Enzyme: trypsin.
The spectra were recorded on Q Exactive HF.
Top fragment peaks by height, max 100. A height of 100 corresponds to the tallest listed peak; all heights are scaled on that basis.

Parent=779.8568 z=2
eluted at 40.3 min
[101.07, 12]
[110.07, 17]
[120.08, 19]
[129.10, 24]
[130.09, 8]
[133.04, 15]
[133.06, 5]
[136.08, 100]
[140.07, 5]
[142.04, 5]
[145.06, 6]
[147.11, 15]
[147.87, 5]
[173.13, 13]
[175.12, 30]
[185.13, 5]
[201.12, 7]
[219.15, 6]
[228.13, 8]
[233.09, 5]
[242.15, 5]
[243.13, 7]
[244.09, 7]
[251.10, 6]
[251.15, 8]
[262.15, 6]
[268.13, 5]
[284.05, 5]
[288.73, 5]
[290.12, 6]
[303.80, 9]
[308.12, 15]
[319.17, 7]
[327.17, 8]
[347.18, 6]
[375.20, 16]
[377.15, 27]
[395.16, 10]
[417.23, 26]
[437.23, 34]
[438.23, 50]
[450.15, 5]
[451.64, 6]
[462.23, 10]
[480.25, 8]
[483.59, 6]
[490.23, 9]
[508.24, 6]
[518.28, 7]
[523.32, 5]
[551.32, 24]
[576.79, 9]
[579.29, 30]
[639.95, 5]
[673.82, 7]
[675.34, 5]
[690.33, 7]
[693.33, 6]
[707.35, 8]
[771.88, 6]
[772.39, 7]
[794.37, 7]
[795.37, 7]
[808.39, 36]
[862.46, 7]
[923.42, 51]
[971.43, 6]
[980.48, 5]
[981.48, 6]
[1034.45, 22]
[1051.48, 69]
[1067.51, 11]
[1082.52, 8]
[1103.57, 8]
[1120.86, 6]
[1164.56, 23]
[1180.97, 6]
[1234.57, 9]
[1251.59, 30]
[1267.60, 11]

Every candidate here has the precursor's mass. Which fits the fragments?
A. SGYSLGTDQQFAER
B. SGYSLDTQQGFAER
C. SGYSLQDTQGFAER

Candidate C. Matches among the b and y ions: 9 for A, 11 for B and 13 for C.

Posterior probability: 99%
Annotation: 101.07 is immonium Q, 120.08 is immonium F, 136.08 is immonium Y, 145.06 is b2, 173.13 is int. SL-CO, 175.12 is y1, 201.12 is int. SL, 233.09 is int. YS-H2O, 242.15 is int. LQ, 244.09 is int. QD, 251.10 is int. YS, 290.12 is b3-H2O, 308.12 is b3, 375.20 is y3, 377.15 is b4-H2O, 395.16 is b4, 480.25 is a5, 490.23 is b5-H2O, 508.24 is b5, 579.29 is y5, 690.33 is y6-NH3, 707.35 is y6, 808.39 is y7, 923.42 is y8, 1034.45 is y9-NH3, 1051.48 is y9, 1164.56 is y10, 1234.57 is y11-NH3, 1251.59 is y11